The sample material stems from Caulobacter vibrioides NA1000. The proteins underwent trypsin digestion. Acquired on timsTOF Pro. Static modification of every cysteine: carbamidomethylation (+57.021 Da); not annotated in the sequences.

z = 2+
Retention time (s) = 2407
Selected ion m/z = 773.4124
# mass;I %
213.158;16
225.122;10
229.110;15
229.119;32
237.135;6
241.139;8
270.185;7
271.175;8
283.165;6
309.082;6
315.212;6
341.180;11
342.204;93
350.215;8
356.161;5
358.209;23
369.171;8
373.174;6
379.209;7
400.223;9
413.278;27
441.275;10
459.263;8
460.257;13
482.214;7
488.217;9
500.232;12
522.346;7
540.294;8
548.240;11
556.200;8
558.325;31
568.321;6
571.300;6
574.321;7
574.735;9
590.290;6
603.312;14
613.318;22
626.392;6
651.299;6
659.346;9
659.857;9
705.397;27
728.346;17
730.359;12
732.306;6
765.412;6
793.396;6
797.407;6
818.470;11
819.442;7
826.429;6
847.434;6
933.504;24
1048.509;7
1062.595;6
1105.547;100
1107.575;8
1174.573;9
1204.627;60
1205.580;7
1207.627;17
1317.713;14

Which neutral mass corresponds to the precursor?
Neutral mass: 1544.810 Da; formula: (m/z − 1.00728) × 2.

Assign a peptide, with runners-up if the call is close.
VQ[Deamidated]LVGDDLFVTNPK
Match confidence: 0.95

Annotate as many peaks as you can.
* 358.209 = y3
* 459.263 = y4
* 558.325 = y5
* 705.397 = y6
* 818.470 = y7
* 933.504 = y8
* 1105.547 = y10
* 1204.627 = y11
* 1317.713 = y12
* 659.346 = y12 2+
* 229.119 = b2
* 342.204 = b3
* 441.275 = b4
* 613.318 = b6
* 728.346 = b7
* 341.180 = y3-NH3
* 413.278 = a4
* 213.158 = int. LV

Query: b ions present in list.
b2, b3, b4, b6 and b7.

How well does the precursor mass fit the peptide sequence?
theoretical_mz=773.4116; error=+1.0 ppm.

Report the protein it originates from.
Enolase (eno, B8GW68), residues 307 to 320.